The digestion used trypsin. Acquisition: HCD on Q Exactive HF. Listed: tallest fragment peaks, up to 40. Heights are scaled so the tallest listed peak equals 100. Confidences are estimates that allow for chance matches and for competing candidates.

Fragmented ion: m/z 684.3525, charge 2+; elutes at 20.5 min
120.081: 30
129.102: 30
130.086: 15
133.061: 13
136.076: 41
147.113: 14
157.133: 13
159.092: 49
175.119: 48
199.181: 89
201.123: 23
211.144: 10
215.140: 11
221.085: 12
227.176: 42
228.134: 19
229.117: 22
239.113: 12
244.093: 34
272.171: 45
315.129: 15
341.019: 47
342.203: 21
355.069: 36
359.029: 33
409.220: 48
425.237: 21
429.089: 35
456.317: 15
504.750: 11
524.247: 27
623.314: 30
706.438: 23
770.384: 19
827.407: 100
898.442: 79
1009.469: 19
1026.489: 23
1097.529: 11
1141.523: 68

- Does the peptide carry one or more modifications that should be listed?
  None to report.

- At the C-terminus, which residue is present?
  Arginine [R].

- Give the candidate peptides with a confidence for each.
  {"LLDQAGFVDAYR": "almost certain"}

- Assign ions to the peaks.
  * 175.119 = y1+
* 409.220 = y3+
* 524.247 = y4+
* 623.314 = y5+
* 770.384 = y6+
* 827.407 = y7+
* 898.442 = y8+
* 1141.523 = y10+
* 227.176 = b2+
* 342.203 = b3+
* 1009.469 = y9-NH3+
* 504.750 = y9-H2O++
* 199.181 = a2+
* 201.123 = int. LD-CO
* 229.117 = int. LD
* 244.093 = int. DQ
* 315.129 = int. DQA
* 120.081 = imm(F)
* 136.076 = imm(Y)

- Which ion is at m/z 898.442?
  At m/z 898.442: y8+, corresponding to the last 8 residues (AGFVDAYR), charge 1+.

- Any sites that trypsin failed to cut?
  No.